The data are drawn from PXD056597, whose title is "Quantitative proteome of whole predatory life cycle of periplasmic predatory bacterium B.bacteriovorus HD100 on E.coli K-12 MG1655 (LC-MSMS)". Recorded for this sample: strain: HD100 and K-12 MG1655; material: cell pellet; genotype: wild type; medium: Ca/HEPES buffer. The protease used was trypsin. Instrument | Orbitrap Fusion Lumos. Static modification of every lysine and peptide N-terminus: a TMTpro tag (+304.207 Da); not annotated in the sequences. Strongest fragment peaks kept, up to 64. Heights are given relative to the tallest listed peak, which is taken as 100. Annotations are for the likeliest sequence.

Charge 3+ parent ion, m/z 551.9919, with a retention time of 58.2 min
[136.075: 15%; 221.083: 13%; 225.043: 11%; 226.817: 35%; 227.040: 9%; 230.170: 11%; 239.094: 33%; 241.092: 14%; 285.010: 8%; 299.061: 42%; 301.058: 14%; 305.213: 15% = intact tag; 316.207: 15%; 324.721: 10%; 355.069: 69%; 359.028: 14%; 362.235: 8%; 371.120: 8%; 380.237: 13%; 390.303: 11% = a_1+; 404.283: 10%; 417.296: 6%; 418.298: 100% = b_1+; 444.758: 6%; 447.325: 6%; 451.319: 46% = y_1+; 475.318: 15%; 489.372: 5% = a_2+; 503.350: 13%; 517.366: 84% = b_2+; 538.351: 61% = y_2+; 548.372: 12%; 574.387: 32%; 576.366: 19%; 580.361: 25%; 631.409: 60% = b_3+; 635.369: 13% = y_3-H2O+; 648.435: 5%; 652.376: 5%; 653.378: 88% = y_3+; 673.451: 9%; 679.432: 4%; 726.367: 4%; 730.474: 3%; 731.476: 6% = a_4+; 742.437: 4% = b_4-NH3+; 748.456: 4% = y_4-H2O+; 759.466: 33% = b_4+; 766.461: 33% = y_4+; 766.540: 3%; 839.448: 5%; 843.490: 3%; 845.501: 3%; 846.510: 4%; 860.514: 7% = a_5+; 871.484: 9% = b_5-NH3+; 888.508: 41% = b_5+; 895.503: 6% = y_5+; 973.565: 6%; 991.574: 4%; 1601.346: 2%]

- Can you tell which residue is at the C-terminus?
  Residue: lysine (K).

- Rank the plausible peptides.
  - LVNQEIDSK | 99%
Another precursor seems to contribute: VVAVGDQVEK, charge 3, m/z 551.33; its peaks: b_2+ 503.350, b_3+ 574.387, y_2+ 580.361, b_4+ 673.451, y_3+ 679.432, b_5+ 730.474, b_6+ 845.501, b_7+ 973.565